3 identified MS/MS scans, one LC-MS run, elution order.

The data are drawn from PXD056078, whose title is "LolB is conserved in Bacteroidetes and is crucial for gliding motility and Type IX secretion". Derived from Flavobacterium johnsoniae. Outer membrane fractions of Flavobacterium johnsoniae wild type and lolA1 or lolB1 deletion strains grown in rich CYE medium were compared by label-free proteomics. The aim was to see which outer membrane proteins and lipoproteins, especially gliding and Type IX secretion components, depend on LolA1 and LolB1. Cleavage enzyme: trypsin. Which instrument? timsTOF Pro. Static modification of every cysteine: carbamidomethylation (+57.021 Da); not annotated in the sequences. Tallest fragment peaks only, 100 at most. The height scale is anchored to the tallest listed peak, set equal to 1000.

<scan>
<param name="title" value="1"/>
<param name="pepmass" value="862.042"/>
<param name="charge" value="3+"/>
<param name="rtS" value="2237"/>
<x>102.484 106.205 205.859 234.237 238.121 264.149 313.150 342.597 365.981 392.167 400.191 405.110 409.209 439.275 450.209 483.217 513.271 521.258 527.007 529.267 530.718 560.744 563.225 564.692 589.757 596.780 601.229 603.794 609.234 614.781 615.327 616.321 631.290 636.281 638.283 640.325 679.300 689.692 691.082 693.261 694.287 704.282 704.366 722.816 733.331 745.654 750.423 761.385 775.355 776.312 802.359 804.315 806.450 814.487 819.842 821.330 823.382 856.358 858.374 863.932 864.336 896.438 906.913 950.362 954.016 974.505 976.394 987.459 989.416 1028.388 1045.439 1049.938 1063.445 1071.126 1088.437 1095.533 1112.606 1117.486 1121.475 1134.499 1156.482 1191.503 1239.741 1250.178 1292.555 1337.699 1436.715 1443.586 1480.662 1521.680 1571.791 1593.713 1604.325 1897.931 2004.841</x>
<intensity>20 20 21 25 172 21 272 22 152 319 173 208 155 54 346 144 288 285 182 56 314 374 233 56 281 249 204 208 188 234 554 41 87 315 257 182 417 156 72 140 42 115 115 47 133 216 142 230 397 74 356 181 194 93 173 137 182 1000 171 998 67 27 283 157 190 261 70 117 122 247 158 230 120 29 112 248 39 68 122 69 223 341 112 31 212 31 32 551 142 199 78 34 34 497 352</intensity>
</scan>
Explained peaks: 450.209 is y4 | 521.258 is y5 | 636.281 is y6 | 856.358 is y8 | 1521.680 is y15 | 693.261 is b6 | 821.330 is b8 | 950.362 is b9 | 1063.445 is b10 | 1191.503 is b12 | 1292.555 is b13 | 1480.662 is b15 | 804.315 is b8-NH3 | 1045.439 is b10-H2O
Suggested sequence: GTICNM(ox)GAEIGATTSTFGYDASMGR (0.90)
PTMs: oxidation on M6 | Chemical formula: C105H166N30O40S3 | Bond coverage: 11 of 24

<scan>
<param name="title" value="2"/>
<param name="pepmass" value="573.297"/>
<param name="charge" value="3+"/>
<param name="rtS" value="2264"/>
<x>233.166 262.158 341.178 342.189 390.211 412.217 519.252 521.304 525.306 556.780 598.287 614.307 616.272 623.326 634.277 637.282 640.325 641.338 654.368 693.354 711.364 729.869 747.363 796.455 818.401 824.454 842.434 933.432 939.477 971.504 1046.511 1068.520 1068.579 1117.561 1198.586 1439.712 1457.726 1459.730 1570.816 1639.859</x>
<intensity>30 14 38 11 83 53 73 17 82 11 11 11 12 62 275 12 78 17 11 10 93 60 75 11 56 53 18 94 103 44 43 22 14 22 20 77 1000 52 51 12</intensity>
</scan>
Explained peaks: 390.211 is y4 | 519.252 is y5 | 634.277 is y6 | 747.363 is y7 | 818.401 is y8 | 933.432 is y9 | 1046.511 is y10 | 1117.561 is y11 | 623.326 is y12^2 | 1457.726 is y14 | 1570.816 is y15 | 616.272 is y6-H2O | 654.368 is b6-H2O | 1439.712 is b14-NH3 | 233.166 is a2 | 412.217 is int(PDKA) | 525.306 is int(PDKAI)
Suggested sequence: FLPDKAIDALDEAGSR (0.99)
PTMs: none | Chemical formula: C75H120N20O26 | Bond coverage: 11 of 15 | Organism: Flavobacterium johnsoniae

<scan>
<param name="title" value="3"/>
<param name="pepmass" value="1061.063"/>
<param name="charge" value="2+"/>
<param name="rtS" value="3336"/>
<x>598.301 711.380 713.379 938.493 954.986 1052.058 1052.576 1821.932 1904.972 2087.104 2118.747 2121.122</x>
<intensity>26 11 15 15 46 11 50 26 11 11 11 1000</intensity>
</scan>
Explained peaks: 598.301 is y5 | 711.380 is y6 | 938.493 is y8 | 1821.932 is y16 | 954.986 is y17^2 | 713.379 is b7 | 1052.058 is p-H2O^2 | 2121.122 is p
Suggested sequence: LVSADNLDELINLLHNEAK (0.90)
PTMs: none | Chemical formula: C92H153N25O32 | Bond coverage: 6 of 18 | Organism: Flavobacterium johnsoniae